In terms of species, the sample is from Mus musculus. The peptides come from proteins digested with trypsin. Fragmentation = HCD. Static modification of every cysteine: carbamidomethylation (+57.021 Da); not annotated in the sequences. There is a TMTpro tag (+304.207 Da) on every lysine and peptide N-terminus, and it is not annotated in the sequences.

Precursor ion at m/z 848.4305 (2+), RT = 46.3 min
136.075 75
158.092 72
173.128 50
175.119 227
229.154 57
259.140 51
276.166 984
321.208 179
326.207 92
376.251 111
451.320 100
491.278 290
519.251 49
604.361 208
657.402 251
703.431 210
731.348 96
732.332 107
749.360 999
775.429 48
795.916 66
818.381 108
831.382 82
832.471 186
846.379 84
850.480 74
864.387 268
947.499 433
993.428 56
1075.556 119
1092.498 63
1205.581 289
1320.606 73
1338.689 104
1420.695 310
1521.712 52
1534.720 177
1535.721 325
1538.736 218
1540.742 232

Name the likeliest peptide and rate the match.
ADIVEN[Deamidated]QVMDTR
Estimated confidence: 99%

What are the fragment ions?
y1-NH3	158.09
y1	175.12
y2-NH3	259.14
y2	276.17
b1	376.25
b2	491.28
b3	604.36
b4	703.43
y6-H2O	731.35
y6-NH3	732.33
y6	749.36
b5	832.47
y7-H2O	846.38
y7	864.39
b6	947.50
y8	993.43
b7	1075.56
y9	1092.50
y10	1205.58
y11	1320.61
b10	1420.70